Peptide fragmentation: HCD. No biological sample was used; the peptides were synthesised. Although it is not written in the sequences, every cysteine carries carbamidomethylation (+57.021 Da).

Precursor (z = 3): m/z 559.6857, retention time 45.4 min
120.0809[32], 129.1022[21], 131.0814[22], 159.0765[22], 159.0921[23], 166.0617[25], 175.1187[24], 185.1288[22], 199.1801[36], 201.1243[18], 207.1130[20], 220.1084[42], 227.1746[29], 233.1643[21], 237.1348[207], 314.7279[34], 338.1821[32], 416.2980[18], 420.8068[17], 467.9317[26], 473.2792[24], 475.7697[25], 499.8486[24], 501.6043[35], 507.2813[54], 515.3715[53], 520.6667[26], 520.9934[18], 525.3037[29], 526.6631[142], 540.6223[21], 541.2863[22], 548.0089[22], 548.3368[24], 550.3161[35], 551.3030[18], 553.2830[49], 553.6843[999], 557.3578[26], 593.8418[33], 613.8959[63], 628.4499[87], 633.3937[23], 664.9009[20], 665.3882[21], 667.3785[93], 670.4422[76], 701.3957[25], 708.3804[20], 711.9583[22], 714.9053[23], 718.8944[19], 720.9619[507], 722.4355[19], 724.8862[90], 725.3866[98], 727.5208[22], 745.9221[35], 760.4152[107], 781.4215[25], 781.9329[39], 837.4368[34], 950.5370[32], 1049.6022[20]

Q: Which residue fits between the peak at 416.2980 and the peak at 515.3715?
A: The gap equals 99.0735 and corresponds to valine (V), which has a residue mass of 99.0684.

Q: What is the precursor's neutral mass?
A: Multiplying (m/z − 1.00728) by 3 gives a neutral mass of 1676.035 Da.

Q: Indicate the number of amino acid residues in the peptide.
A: The peptide is 15 residues long.

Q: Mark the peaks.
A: y1 175.1187, y3 416.2980, y4 515.3715, y5 628.4499, y5++ 314.7279, y6 727.5208, y7++ 420.8068, y10++ 557.3578, y11++ 613.8959, y12++ 670.4422, y13++ 720.9619, y14+++ 526.6631, b2 237.1348, b3 338.1821, b8 837.4368, b9 950.5370, b9++ 475.7697, b10 1049.6022, b10++ 525.3037, y13-H2O++ 711.9583, prec-H2O+++ 553.6843, int SA-CO 131.0814, int SA 159.0765, int IL-CO 199.1801, int LS 201.1243, int IL 227.1746

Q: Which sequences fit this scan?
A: VHTILSADLVIVLKR (99%)